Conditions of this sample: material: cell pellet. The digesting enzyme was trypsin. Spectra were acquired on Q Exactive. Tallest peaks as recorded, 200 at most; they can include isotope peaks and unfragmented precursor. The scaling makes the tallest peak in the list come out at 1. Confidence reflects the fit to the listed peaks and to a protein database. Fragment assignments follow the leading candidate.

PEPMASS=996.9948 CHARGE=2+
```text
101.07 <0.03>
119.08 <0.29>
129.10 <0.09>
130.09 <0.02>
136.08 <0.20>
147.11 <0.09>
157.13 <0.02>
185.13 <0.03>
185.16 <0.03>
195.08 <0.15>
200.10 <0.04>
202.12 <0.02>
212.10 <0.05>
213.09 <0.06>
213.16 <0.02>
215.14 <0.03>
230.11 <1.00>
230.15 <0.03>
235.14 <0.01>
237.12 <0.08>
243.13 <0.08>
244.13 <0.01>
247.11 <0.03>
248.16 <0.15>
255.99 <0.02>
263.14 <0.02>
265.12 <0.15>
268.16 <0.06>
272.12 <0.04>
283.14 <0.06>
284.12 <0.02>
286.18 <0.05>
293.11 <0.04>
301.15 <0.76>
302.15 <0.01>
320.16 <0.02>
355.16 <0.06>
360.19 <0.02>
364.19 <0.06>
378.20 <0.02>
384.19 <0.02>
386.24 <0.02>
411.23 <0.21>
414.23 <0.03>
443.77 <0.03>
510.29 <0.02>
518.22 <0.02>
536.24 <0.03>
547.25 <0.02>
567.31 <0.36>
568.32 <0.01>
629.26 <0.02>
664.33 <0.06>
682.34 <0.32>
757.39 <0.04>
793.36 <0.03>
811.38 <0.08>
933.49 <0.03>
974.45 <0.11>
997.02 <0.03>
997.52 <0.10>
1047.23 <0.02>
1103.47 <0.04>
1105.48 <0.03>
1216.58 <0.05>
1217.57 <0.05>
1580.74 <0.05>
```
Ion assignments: 147.11 (y(1) +K); 248.16 (y(2) +T); 411.23 (y(3) +Y); 510.29 (y(4) +V); 567.31 (y(5) +G); 682.34 (y(6) +D); 811.38 (y(7) +E); 974.45 (y(8) +Y); 1216.58 (y(10) +LE); 230.11 (b(2) +TQ); 301.15 (b(3) +A); 414.23 (b(4) +I); 129.10 (y(1)-H2O); 130.09 (y(1)-NH3); 230.15 (y(2)-H2O); 664.33 (y(6)-H2O); 212.10 (b(2)-H2O); 213.09 (b(2)-NH3); 283.14 (b(3)-H2O); 284.12 (b(3)-NH3); 202.12 (a(2)); 386.24 (a(4)); 157.13 (int. AI-CO); 185.13 (int. AI); 185.16 (int. VL-CO); 200.10 (int. QA); 213.16 (int. VL); 215.14 (int. IT); 235.14 (int. YV-CO); 237.12 (int. TY-CO); 243.13 (int. LE); 247.11 (int. TY-H2O); 263.14 (int. YV); 265.12 (int. TY); 268.16 (int. AIT-H2O); 272.12 (int. DGV); 286.18 (int. AIT); 293.11 (int. EY); 320.16 (int. GVY); 360.19 (int. ITY-H2O); 364.19 (int. TYV); 378.20 (int. ITY); 101.07 (imm. Q); 136.08 (imm. Y); 302.15 (b(3) M+1); 568.32 (y(5) M+1)
Putative IDs:
* TQAITYVLEYEDGVYTK (prob. 99%)
Error: +1.1 ppm
Matched intensity: 81%
Cleavages seen: 12 of 16
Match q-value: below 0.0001
Source protein: Uncharacterized protein (TPHV1_310012, A0A0B7GV42)
Residues: 142-158
Observed mass: 1991.975 Da
Residues whose order the peaks leave open: T1-Q2, T5-V7, L8-E9